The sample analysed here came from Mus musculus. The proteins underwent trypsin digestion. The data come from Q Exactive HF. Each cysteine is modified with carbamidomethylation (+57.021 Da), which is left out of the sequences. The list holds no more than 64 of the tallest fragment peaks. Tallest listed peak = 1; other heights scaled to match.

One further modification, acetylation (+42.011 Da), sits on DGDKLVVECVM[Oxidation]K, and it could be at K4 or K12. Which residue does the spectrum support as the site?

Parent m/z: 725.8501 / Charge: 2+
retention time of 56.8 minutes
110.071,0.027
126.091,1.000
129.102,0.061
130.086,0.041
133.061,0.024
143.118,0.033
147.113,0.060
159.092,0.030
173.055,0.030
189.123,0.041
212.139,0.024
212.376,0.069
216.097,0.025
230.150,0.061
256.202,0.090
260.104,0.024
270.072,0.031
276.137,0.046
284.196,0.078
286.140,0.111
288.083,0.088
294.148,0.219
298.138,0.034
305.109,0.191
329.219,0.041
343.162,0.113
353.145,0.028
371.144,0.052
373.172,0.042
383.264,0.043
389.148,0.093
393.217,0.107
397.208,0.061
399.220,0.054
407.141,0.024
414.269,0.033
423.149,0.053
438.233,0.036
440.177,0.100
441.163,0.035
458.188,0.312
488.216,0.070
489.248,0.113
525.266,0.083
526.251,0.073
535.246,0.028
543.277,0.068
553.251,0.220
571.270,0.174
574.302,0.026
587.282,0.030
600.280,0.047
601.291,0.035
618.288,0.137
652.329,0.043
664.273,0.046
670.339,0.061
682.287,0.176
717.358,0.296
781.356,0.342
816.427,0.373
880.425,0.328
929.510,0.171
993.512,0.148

The fragment evidence, b4 at 458.188, y6 at 781.356 and y7 at 880.425, agrees with K4 but not with K12. Localized to K4: DGDK[Acetyl]LVVECVM[Oxidation]K.

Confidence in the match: near certain
Explained peaks: 147.11 -> y1, 294.15 -> y2, 393.22 -> y3, 553.25 -> y4, 682.29 -> y5, 781.36 -> y6, 880.43 -> y7, 993.51 -> y8, 173.06 -> b2, 288.08 -> b3, 458.19 -> b4, 571.27 -> b5, 670.34 -> b6, 129.10 -> y1-H2O, 130.09 -> y1-NH3, 230.15 -> y2-CH4SO, 276.14 -> y2-H2O, 329.22 -> y3-CH4SO, 489.25 -> y4-CH4SO, 618.29 -> y5-CH4SO, 664.27 -> y5-H2O, 717.36 -> y6-CH4SO, 816.43 -> y7-CH4SO, 929.51 -> y8-CH4SO, 270.07 -> b3-H2O, 440.18 -> b4-H2O, 441.16 -> b4-NH3, 652.33 -> b6-H2O, 543.28 -> a5, 343.16 -> internal GDK[Acetyl], 383.26 -> internal K[Acetyl]LV, 389.15 -> internal VEC, 407.14 -> internal CVM[Oxidation], 488.22 -> internal VVEC, 126.09 -> immonium K(ac)-NH3, 143.12 -> immonium K(ac)